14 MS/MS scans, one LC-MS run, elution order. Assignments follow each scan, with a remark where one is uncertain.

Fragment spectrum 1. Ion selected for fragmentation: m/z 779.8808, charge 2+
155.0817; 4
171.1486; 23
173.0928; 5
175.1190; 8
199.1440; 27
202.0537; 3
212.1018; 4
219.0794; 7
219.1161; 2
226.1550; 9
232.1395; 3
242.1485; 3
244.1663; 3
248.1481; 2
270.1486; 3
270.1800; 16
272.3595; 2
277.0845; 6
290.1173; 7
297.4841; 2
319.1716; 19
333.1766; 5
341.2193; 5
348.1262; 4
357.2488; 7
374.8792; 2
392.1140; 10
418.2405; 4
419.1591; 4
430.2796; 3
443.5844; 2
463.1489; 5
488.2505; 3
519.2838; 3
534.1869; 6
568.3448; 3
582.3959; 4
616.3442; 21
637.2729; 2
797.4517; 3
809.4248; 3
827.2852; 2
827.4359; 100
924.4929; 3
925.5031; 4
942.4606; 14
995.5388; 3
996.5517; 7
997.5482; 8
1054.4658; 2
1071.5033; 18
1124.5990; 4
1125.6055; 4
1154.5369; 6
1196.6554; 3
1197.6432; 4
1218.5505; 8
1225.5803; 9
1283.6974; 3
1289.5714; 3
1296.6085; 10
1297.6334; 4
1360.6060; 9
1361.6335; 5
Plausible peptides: {"VVAAM[+15.9949]EDPNPTVSGR": "99%"}
Peak identities:
a2: 171.1486
y1: 175.1190
b2: 199.1440
int. PN: 212.1018
int. AM[+15.9949]: 219.0794
y2: 232.1395
int. VAA: 242.1485
b3: 270.1800
int. M[+15.9949]E: 277.0845
int. AAM[+15.9949]: 290.1173
y3: 319.1716
b4: 341.2193
int. M[+15.9949]ED: 392.1140
y4: 418.2405
int. AAM[+15.9949]E: 419.1591
int. AM[+15.9949]ED: 463.1489
b5: 488.2505
y5: 519.2838
y6: 616.3442
y8-18: 809.4248
y8: 827.4359
y9: 942.4606
y10-17: 1054.4658
y10: 1071.5033
y11-64: 1154.5369
y11: 1218.5505
y12-64: 1225.5803
y12: 1289.5714
y13-64: 1296.6085
y13: 1360.6060

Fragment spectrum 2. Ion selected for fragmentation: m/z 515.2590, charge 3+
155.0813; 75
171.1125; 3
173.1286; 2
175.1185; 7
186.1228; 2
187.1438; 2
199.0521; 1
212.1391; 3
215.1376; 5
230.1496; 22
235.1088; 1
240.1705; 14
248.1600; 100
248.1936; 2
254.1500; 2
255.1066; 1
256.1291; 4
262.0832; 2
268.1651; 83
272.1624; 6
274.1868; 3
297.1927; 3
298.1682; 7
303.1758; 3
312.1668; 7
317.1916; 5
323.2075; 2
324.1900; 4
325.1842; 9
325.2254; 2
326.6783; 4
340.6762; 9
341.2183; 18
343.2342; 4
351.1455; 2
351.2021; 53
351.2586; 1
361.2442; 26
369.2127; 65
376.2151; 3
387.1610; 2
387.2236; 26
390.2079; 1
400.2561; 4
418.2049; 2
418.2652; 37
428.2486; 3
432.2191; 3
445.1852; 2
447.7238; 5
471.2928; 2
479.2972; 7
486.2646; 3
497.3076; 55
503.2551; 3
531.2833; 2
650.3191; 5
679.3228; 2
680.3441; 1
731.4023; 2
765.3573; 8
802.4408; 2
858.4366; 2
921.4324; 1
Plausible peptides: {"DRITHGVDFADAAR": "90%"}
Peak identities:
y1: 175.1185
b2-17: 255.1066
b5^2+: 312.1668
y3: 317.1916
b6^2+: 340.6762
b7^2+: 390.2079
y4: 432.2191
b8^2+: 447.7238
b4: 486.2646
y5: 503.2551
y6: 650.3191
b6: 680.3441
y7: 765.3573
y9: 921.4324

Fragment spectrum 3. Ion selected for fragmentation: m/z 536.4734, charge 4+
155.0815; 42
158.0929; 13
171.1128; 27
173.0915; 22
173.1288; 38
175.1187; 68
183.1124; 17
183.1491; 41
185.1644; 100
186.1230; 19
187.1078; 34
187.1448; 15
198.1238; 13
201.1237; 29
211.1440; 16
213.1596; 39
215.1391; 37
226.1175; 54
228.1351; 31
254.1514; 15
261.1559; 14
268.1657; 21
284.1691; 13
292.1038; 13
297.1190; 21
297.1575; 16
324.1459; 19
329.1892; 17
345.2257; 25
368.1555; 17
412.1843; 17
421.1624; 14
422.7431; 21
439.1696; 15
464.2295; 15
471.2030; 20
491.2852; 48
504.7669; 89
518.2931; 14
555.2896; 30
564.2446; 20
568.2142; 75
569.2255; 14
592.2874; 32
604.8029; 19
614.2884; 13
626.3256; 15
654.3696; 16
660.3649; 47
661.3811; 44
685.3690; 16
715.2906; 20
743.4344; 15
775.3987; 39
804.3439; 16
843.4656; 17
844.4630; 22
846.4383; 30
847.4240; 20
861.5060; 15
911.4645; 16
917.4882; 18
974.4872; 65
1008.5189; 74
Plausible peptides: {"HWDEFSDVADHC[+57.0215]TVC[+57.0215]HK": "90%"}
Peak identities:
y2: 284.1691
b2: 324.1459
b3-18: 421.1624
b3: 439.1696
y7^2+: 471.2030
y9^2+: 564.2446
b4: 568.2142
b5: 715.2906
y6: 804.3439

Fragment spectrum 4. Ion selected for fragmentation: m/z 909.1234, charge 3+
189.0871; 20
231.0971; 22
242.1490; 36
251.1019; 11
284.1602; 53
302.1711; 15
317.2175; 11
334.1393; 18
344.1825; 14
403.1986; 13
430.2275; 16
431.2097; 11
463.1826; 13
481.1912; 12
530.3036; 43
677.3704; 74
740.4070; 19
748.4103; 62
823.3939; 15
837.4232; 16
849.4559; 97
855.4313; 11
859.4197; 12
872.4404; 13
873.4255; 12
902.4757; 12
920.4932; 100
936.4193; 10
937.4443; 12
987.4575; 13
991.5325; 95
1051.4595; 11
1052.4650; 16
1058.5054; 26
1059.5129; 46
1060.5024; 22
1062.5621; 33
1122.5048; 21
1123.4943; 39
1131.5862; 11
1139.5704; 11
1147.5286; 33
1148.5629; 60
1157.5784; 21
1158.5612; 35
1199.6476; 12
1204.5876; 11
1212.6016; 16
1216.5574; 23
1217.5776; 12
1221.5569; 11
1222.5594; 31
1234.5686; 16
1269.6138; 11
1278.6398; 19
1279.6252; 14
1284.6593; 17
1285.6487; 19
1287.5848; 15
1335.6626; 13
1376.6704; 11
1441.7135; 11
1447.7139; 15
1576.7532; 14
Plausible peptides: {"STIQPGRPSGTTTYESAAATAFGQAVR": "99%"}
Peak identities:
b2: 189.0871
int. IQ: 242.1490
b3-18: 284.1602
b3: 302.1711
b4: 430.2275
int. TYES: 481.1912
y5: 530.3036
y6: 677.3704
b7: 740.4070
y7: 748.4103
b16-18^2+: 823.3939
y8: 849.4559
y9-18: 902.4757
y9: 920.4932
y10: 991.5325
y11: 1062.5621
y12-18: 1131.5862
y23-18^2+: 1139.5704
y23^2+: 1148.5629
y24^2+: 1212.6016
b25-18^2+: 1217.5776
y13: 1278.6398
b13: 1284.6593
y14: 1441.7135
b14: 1447.7139
b15: 1576.7532

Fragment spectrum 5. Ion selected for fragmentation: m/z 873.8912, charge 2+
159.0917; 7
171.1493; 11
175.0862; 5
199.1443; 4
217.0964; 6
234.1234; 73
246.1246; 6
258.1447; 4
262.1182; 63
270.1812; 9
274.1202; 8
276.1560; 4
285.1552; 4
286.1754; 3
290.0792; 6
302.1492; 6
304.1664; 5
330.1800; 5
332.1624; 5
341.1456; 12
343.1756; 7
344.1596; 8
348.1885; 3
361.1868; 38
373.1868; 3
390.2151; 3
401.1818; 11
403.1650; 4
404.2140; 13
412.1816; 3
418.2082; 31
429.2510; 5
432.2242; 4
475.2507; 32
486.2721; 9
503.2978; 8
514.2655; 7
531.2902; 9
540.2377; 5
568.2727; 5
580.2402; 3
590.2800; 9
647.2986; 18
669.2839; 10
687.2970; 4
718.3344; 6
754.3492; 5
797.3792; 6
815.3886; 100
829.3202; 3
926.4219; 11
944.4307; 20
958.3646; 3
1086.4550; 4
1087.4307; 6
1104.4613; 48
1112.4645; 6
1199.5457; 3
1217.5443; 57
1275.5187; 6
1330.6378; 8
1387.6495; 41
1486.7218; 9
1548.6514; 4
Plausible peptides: {"VVSWYDNEWGYSNK": "90%"}
Peak identities:
imm. W: 159.0917
a2: 171.1493
b2: 199.1443
b3: 286.1754
y3-18: 330.1800
y3: 348.1885
y5: 568.2727
y6: 754.3492
y9: 1112.4645
y10: 1275.5187
y12: 1548.6514
Probable co-eluting peptide: NFVGILC[+57.0215]EPAGDAGAEK/2 at m/z 874.42, with b2 262.1182, y2 276.1560, b3 361.1868, y4 404.2140, b4 418.2082, y5 475.2507, b5 531.2902, y6 590.2800, y7 647.2986, y8 718.3344, y9 815.3886, y10 944.4307, y11 1104.4613, y12 1217.5443, y13 1330.6378, y14 1387.6495, y15 1486.7218

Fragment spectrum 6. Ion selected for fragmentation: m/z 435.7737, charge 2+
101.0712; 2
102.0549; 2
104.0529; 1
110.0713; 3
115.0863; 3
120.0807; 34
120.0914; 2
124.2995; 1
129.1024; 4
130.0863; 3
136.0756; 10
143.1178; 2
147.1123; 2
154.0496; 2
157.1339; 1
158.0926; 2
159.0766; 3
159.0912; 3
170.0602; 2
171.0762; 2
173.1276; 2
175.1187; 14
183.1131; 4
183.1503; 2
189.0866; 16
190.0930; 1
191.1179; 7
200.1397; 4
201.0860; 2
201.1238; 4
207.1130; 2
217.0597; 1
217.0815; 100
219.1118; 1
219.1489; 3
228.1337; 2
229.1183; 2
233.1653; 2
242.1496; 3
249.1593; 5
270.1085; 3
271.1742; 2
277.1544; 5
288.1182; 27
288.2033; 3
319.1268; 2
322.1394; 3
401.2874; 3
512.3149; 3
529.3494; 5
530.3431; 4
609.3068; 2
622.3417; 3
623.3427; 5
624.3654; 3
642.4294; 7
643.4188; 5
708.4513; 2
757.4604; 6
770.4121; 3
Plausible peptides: {"LDIQLLR": "90%"}
Peak identities:
imm. Q: 101.0712
y1-17: 158.0926
y1: 175.1187
a2: 201.1238
b2: 229.1183
y2-17: 271.1742
y2: 288.2033
y3: 401.2874
y4-17: 512.3149
y4: 529.3494
y5: 642.4294
y6: 757.4604

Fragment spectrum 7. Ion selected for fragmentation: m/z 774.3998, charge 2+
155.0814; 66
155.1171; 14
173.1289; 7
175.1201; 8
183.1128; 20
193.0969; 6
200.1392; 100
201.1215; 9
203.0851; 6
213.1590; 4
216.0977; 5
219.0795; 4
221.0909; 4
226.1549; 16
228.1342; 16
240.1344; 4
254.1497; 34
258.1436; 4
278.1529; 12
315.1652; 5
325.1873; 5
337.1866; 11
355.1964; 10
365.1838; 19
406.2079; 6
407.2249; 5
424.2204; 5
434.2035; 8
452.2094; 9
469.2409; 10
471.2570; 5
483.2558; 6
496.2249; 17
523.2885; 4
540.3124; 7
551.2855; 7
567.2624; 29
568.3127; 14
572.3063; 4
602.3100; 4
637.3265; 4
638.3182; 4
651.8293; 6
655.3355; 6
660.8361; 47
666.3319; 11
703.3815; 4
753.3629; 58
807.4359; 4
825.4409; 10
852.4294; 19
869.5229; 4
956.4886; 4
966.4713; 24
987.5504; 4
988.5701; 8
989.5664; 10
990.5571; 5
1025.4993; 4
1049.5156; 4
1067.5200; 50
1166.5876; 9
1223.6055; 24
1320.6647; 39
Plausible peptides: {"NLPGVTNVSVAMSMK": "99%"}
Peak identities:
int. PG: 155.0814
int. VT-28: 173.1289
int. VT-18: 183.1128
a2: 200.1392
int. VT: 201.1215
int. AM: 203.0851
int. TN: 216.0977
int. MS: 219.0795
b2: 228.1342
int. GVT-18: 240.1344
int. PGV: 254.1497
int. GVT: 258.1436
y2: 278.1529
int. VTN: 315.1652
b3: 325.1873
int. PGVT: 355.1964
y3: 365.1838
int. PGVTN: 469.2409
y4: 496.2249
y5: 567.2624
y13-18^2+: 651.8293
y13^2+: 660.8361
y6: 666.3319
y7: 753.3629
y8: 852.4294
y9: 966.4713
y10-18: 1049.5156
y10: 1067.5200
y11: 1166.5876
y12: 1223.6055
y13: 1320.6647

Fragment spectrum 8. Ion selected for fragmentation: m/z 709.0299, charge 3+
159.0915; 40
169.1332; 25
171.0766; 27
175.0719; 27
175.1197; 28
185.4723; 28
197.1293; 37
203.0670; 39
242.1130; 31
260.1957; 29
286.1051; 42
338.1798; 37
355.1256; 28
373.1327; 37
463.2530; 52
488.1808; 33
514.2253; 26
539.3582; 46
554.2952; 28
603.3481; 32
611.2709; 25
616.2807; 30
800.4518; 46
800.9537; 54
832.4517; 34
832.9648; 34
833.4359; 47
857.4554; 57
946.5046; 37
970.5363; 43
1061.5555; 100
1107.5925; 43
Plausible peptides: {"DSTSAPVVRPPWNDPVM[+15.9949]LK": "90%"}
Peak identities:
imm. W: 159.0915
a2: 175.0719
b2: 203.0670
y2: 260.1957
b3-18: 286.1051
b4-18: 373.1327
y5-64: 539.3582
b11^2+: 554.2952
y5: 603.3481
y14-64^2+: 800.4518
y14-64^2+ M+1: 800.9537
y14^2+: 832.4517
b11: 1107.5925

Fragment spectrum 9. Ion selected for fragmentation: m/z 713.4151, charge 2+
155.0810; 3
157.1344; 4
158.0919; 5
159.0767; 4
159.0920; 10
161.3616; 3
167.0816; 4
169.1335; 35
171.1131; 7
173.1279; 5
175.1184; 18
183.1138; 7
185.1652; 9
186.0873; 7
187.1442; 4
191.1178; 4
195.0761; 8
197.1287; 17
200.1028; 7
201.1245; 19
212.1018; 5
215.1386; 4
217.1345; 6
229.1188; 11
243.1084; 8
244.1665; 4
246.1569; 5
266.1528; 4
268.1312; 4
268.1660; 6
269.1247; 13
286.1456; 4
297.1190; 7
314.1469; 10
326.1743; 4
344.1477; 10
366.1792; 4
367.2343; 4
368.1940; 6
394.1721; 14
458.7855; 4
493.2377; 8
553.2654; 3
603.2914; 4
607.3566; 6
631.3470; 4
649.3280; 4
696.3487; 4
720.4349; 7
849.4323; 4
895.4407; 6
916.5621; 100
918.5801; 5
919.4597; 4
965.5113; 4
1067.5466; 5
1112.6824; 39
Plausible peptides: {"AAGNPVPVLFLTAR": "99%"}
Peak identities:
y1-17: 158.0919
int. PV-28: 169.1335
y1: 175.1184
int. LT-28: 187.1442
int. PV: 197.1287
b3: 200.1028
int. NP: 212.1018
int. LT: 215.1386
int. AGN: 243.1084
y2: 246.1569
int. GNP: 269.1247
b4-17: 297.1190
b4: 314.1469
int. GNPV: 368.1940
b5-17: 394.1721
y8^2+: 458.7855
b6-17: 493.2377
y5: 607.3566
y6: 720.4349
y8: 916.5621
y10: 1112.6824

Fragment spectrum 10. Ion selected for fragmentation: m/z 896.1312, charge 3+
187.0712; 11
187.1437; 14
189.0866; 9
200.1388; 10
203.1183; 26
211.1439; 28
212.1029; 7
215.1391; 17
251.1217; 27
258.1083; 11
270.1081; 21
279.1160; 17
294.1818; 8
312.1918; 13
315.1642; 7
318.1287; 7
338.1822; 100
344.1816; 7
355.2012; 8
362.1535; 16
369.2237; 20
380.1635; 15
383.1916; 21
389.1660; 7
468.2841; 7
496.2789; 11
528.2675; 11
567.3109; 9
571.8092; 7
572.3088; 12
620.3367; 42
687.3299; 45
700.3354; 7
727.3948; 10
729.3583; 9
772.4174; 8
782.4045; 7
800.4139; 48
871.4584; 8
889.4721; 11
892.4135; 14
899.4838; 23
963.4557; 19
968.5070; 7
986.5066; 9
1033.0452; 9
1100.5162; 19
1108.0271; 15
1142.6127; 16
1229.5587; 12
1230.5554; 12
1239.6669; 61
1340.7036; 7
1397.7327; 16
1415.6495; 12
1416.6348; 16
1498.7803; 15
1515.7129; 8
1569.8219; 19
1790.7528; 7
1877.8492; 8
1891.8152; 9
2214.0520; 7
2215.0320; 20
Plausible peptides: {"FMTLEPGDLIATGTPPGVGMGFKPPR": "90%"}
Peak identities:
a2: 251.1217
int. PGD: 270.1081
b2: 279.1160
int. TLE: 344.1816
b3-18: 362.1535
y3: 369.2237
b3: 380.1635
int. PGDL: 383.1916
int. PGDLI: 496.2789
int. PGDLIA: 567.3109
y11^2+: 571.8092
y12^2+: 620.3367
y8: 889.4721
y21^2+: 1033.0452
y11: 1142.6127
y12: 1239.6669
y13: 1340.7036
y14: 1397.7327
y15: 1498.7803
y16: 1569.8219
Probable co-eluting peptide: KADGSLDLVSTSNAATPLTTDAKPLLTC[+57.0215]DVWEHAYYIDYR/5 at m/z 895.04, with b2 200.1388, b3 315.1642, y2 338.1822, b7 687.3299, y5 729.3583, b8 800.4139, y6 892.4135, b9 899.4838, y7 963.4557, y8 1100.5162, y9 1229.5587

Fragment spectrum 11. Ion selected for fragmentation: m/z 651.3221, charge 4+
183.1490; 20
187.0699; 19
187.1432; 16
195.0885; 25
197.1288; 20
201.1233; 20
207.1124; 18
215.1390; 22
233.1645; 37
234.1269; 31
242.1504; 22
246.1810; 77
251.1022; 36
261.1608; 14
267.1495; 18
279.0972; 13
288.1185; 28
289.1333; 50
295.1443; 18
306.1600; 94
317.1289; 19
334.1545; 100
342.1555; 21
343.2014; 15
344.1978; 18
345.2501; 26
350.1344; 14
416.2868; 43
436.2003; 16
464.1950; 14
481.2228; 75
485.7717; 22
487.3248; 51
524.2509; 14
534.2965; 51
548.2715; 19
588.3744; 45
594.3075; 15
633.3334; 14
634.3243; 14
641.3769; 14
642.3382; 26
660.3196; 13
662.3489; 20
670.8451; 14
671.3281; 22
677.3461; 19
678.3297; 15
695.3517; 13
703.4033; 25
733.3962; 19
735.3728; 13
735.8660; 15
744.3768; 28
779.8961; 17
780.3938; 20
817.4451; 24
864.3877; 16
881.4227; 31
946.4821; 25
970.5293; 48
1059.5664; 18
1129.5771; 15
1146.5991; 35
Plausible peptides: {"WFFLTADYAFGHSLENDTAAVVK": "99%"}
Peak identities:
int. AD: 187.0699
int. LT-28: 187.1432
int. GH: 195.0885
int. LT-18: 197.1288
int. SL: 201.1233
int. LT: 215.1390
int. FL-28: 233.1645
int. AAV: 242.1504
y2: 246.1810
int. DY-28: 251.1022
int. FL: 261.1608
int. FF-28: 267.1495
int. DY: 279.0972
int. TAD: 288.1185
int. FF: 295.1443
a2: 306.1600
b2: 334.1545
int. FGH: 342.1555
y7-18^2+: 343.2014
y3: 345.2501
int. ADY: 350.1344
y4: 416.2868
b3: 481.2228
y5: 487.3248
y6: 588.3744
b4: 594.3075
y12-18^2+: 633.3334
y12^2+: 642.3382
y13^2+: 670.8451
b5-18: 677.3461
b5: 695.3517
y7: 703.4033
y14-18^2+: 735.3728
y14-17^2+: 735.8660
y14^2+: 744.3768
y15^2+: 779.8961
y15^2+ M+1: 780.3938
y8: 817.4451
b7: 881.4227
y9: 946.4821
y10: 1059.5664
y11-17: 1129.5771
y11: 1146.5991

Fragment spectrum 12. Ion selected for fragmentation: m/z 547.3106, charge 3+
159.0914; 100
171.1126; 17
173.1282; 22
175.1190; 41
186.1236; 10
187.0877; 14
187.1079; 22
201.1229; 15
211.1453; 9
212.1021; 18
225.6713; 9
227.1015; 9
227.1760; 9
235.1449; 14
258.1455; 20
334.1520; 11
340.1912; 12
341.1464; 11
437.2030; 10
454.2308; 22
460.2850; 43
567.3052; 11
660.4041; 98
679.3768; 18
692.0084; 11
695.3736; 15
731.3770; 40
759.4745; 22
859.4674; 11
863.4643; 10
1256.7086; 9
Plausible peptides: {"NPELLQWVSLATLR": "99%"}
Peak identities:
imm. W: 159.0914
int. SL-28: 173.1282
y1: 175.1190
y3-18^2+: 186.1236
int. VS: 187.1079
int. SL: 201.1229
b2: 212.1021
int. PE: 227.1015
int. LL: 227.1760
b3: 341.1464
b4-17: 437.2030
b4: 454.2308
y4: 460.2850
b5: 567.3052
y6: 660.4041
b6: 695.3736
y7: 759.4745

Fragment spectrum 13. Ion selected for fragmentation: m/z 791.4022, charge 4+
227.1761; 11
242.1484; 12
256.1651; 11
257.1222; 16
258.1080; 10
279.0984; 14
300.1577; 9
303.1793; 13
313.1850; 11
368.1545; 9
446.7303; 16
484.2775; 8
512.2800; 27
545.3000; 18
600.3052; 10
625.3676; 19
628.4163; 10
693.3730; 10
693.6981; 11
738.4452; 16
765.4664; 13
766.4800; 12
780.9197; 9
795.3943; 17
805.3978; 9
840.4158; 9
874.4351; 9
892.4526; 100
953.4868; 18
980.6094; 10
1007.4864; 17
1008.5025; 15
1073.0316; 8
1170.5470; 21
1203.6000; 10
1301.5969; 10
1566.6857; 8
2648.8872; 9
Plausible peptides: {"AGQIAALIVEPLVQGAAGMAMYDPSYLEGAR": "90%"}
Peak identities:
int. LI: 227.1761
int. QI: 242.1484
int. IAA: 256.1651
b3: 257.1222
int. EGA: 258.1080
int. YD: 279.0984
int. LEG: 300.1577
y3: 303.1793
int. QIA: 313.1850
y8^2+: 446.7303
b6: 512.2800
y5: 545.3000
b7: 625.3676
b8: 738.4452
y7: 795.3943
y8-18: 874.4351
y8: 892.4526
y9: 1007.4864
y10: 1170.5470
y11: 1301.5969

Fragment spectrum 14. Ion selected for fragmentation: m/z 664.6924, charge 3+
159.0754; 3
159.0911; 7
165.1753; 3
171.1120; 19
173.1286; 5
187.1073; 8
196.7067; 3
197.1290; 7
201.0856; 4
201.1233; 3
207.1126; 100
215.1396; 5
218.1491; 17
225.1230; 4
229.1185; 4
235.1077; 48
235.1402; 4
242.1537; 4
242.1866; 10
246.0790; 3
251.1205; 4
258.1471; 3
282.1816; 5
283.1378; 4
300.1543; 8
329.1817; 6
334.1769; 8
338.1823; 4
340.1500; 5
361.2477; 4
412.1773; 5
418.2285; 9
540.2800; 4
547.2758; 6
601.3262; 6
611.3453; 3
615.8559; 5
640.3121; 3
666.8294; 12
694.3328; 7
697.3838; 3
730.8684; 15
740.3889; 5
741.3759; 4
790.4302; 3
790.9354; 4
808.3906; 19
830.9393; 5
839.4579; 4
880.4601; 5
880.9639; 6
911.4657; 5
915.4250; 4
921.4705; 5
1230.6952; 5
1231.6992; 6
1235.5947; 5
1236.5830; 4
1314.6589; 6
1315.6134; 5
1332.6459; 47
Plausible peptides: {"LGGGQFLLLDFSNPASVTR": "45%", "PIGSFLFSGPTGVGKTEVAK": "5%", "something unlisted": "50%"}
The fragments do not clearly separate these candidates.
Peak identities (first sequence):
b2: 171.1120
y5-18^2+: 258.1471
y10^2+: 547.2758
y14^2+: 790.4302
y14^2+ M+1: 790.9354
y17^2+: 911.4657

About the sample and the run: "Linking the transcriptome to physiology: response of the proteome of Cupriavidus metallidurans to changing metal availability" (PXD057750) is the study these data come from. The sample comes from Cupriavidus metallidurans CH34. The sample: medium: Tris-buffered mineral salt medium with sodium gluconate. Digestion protease: trypsin. Mass spectrometer: Orbitrap Exploris 480. Fragmentation method: HCD.